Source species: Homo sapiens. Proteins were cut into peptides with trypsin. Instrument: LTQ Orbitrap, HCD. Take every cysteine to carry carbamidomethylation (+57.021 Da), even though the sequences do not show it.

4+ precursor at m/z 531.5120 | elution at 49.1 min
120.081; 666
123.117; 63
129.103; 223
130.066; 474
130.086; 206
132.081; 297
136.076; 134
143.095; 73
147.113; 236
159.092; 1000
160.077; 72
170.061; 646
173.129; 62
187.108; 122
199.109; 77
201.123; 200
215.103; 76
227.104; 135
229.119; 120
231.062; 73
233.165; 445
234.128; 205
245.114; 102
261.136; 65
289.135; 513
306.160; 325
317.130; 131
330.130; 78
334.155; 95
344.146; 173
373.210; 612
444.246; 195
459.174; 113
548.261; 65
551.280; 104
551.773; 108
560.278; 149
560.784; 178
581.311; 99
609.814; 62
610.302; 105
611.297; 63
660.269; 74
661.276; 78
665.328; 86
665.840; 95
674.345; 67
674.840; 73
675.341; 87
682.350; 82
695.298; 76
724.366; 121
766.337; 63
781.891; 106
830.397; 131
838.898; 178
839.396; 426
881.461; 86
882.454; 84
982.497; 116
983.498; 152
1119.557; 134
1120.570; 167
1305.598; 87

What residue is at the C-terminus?
Lysine, K.

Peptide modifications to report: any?
None.

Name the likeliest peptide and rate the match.
1. WFIDDVEVHTAQTHAPEK [99%]

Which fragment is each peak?
159.092 is immonium W, 120.081 is immonium F, 373.210 is y3, 130.066 is y2-NH3++, 306.160 is a2, 147.113 is y1, 129.103 is y1-H2O, 130.086 is y1-NH3, 201.123 is ID-CO internal, 444.246 is y4, 560.784 is y10++ iso1, 838.898 is y15++, 344.146 is IDD internal, 1120.570 is y10 iso1, 560.278 is y10++, 227.104 is PE internal, 1119.557 is y10, 830.397 is y15-NH3++, 187.108 is y3++, 229.119 is ID internal, 982.497 is y9, 459.174 is DDVE internal, 551.773 is y10-NH3++, 551.280 is y10-H2O++, 581.311 is y5, 334.155 is b2, 881.461 is y8, 665.328 is y6-NH3, 682.350 is y6, 330.130 is DDV internal, 199.109 is PE-CO internal, 215.103 is DV internal, 231.062 is DD internal, 674.345 is y12++, 609.814 is y11++